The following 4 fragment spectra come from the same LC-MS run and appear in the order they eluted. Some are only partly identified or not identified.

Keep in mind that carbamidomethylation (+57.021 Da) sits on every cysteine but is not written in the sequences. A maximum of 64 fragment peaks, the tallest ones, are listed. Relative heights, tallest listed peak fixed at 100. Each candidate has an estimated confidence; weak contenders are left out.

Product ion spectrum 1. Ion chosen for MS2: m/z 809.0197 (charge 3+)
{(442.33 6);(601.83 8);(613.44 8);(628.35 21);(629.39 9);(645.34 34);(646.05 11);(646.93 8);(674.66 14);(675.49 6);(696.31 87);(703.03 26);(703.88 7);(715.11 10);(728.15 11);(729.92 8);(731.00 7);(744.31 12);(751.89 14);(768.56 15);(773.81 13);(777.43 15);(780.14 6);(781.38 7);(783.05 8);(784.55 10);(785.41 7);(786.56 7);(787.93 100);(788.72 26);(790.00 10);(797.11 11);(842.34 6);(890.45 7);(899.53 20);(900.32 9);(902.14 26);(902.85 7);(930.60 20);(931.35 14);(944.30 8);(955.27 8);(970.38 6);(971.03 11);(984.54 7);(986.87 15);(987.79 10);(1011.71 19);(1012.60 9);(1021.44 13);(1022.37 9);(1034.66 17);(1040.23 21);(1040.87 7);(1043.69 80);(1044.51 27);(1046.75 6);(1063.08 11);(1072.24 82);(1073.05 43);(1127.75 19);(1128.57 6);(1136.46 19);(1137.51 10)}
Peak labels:
442.33	y4
601.83	y17+++
628.35	y6
629.39	y6 isotope
645.34	y12++
696.31	y20+++
703.03	y13++
768.56	b16-H2O++
777.43	b16++
890.45	b18-H2O++
899.53	b18++
902.14	y17++
930.60	y18++
986.87	y19++
1021.44	b11
1022.37	b11 isotope
1043.69	y20++
1072.24	y21++
1136.46	b12
1137.51	b12 isotope
Putative peptide: GPQGP(ox)P(ox)GP(ox)P(ox)GDDGM(ox)RGEDGEIGPR (prob. 40%)

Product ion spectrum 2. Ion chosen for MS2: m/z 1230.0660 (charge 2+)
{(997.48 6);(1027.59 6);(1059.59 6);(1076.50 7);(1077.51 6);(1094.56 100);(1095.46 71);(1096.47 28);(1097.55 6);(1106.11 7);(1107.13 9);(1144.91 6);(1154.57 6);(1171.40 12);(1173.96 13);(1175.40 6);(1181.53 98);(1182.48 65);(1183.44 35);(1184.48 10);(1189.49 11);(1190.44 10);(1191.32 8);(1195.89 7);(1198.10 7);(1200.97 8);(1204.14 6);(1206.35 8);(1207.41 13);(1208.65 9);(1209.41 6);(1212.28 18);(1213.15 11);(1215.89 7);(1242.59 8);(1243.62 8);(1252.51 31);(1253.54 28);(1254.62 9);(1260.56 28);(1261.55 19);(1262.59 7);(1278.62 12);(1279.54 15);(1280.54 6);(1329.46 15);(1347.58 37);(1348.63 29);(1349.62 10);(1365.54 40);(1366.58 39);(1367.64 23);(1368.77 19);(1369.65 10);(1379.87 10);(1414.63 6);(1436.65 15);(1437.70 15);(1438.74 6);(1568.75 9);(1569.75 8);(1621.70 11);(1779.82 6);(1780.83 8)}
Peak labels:
997.48	y8
1094.56	y9
1095.46	y9 isotope
1106.11	y22++
1181.53	y10
1182.48	y10 isotope
1189.49	b13-H2O
1190.44	b13-H2O isotope
1207.41	b13
1252.51	y11
1253.54	y11 isotope
1260.56	b14-H2O
1278.62	b14
1347.58	b15-H2O
1348.63	b15-H2O isotope
1365.54	y12
1366.58	y12 isotope
1436.65	y13
1437.70	y13 isotope
1621.70	y15
1779.82	y17
1780.83	y17 isotope
Putative peptide: FTSAGSEGTGQALASPGSCLEEFR (prob. 90%)
Modified residues: only the fixed ones
Calculated monoisotopic mass: 2458.1071 Da
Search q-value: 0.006
Species: Homo sapiens

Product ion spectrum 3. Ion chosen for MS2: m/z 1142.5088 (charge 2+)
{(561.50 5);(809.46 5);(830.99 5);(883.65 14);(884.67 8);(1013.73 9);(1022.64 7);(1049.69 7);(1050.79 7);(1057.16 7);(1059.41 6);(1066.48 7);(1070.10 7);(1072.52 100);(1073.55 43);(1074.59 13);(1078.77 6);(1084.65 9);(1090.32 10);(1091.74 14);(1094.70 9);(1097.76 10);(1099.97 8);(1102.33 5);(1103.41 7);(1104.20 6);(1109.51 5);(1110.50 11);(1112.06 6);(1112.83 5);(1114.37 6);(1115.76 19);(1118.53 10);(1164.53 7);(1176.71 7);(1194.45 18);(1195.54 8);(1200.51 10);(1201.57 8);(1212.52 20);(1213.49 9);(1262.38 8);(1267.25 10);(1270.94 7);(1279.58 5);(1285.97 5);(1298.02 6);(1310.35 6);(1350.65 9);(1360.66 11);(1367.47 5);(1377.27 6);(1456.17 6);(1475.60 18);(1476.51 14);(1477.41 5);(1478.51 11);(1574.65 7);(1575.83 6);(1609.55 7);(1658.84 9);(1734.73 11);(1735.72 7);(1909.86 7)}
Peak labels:
561.50	y5
809.46	b7
1049.69	y18++
1066.48	b9-H2O
1072.52	y10
1073.55	y10 isotope
1194.45	b10-H2O
1200.51	y11
1201.57	y11 isotope
1212.52	b10
1213.49	b10 isotope
1360.66	y12
1475.60	y13
1476.51	y13 isotope
1574.65	y14
1575.83	y14 isotope
1734.73	y15
1735.72	y15 isotope
1909.86	b17
Putative peptide: EGYTVCVDCQPPAMN(deam)SVSLR (prob. 85%)
Modified residues: deamidation on N15
Calculated monoisotopic mass: 2282.9970 Da
Species: Homo sapiens

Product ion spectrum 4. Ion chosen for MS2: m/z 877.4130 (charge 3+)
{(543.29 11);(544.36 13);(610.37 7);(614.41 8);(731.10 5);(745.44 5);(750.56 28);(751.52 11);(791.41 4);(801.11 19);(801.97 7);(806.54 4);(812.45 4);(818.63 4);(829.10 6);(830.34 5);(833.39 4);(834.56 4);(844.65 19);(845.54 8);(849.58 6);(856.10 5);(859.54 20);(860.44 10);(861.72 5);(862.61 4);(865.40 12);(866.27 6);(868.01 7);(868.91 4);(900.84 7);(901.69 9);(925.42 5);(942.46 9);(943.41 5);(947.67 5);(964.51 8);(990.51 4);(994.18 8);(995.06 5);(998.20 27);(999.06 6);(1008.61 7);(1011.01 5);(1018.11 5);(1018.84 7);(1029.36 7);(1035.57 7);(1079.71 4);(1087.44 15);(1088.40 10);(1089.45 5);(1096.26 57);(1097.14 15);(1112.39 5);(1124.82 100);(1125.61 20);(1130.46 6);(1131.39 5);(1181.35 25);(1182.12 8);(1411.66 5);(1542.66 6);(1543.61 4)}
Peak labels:
543.29	y5
544.36	y10++
614.41	y6
745.44	y7
750.56	y14++
801.11	y15++
844.65	y16++
859.54	y8
860.44	y8 isotope
925.42	b7-NH3
942.46	b7
943.41	b7 isotope
990.51	y9
994.18	y18++
1008.61	b17++
1029.36	b8
1087.44	y10
1088.40	y10 isotope
1130.46	b9
1131.39	b9 isotope
1411.66	b12
1542.66	b13
1543.61	b13 isotope
Putative peptide: NDYSYWLSTPALMPMNMAPITGR selected as M+1 (prob. 75%) or NDYSYWLSTPALMPMN(deam)MAPITGR (prob. 5%)

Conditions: The sample was taken from Homo sapiens. The study compares the proteome of epiretinal membranes from patients with idiopathic epiretinal membrane against the inner limiting membrane from patients with idiopathic macular hole, using label-free nLC-MS/MS. The digest was prepared with trypsin. Mass spectrometer Orbitrap Fusion, fragmentation CID. Fragments were measured at unit resolution, so match them within 0.5 m/z.